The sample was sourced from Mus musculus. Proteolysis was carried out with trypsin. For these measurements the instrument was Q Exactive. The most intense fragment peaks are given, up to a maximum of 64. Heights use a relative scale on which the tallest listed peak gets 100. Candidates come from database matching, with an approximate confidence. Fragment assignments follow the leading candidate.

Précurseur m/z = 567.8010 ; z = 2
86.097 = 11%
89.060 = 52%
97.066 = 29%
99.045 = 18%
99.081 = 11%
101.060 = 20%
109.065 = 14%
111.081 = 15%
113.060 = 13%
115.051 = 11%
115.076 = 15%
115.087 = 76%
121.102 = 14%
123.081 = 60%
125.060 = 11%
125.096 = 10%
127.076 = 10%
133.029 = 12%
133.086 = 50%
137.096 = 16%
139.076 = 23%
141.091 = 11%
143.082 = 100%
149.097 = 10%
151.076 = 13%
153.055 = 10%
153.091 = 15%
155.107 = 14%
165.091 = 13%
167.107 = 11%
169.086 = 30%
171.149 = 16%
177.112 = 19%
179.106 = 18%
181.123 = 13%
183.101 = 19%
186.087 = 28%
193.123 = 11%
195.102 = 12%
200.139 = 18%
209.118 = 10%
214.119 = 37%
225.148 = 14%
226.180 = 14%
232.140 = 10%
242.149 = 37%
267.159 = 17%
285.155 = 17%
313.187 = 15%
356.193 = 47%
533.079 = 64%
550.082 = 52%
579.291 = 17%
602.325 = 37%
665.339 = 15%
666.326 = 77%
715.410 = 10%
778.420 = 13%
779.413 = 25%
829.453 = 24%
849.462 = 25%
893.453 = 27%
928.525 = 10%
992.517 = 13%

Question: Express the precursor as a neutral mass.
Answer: Taking the proton mass 1.00728 off the m/z and then multiplying by 2 gives 1133.587 Da.

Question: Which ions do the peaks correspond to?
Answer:
232.140  y2
579.291  y5
666.326  y6
779.413  y7
893.453  y8
992.517  y9
143.082  b1
242.149  b2
356.193  b3
602.325  y6-CH4SO
715.410  y7-CH4SO
829.453  y8-CH4SO
928.525  y9-CH4SO
115.087  a1
86.097  imm L/I

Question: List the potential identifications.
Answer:
1. (carb)-VVNISSM(ox)LGR (confidence 0.85)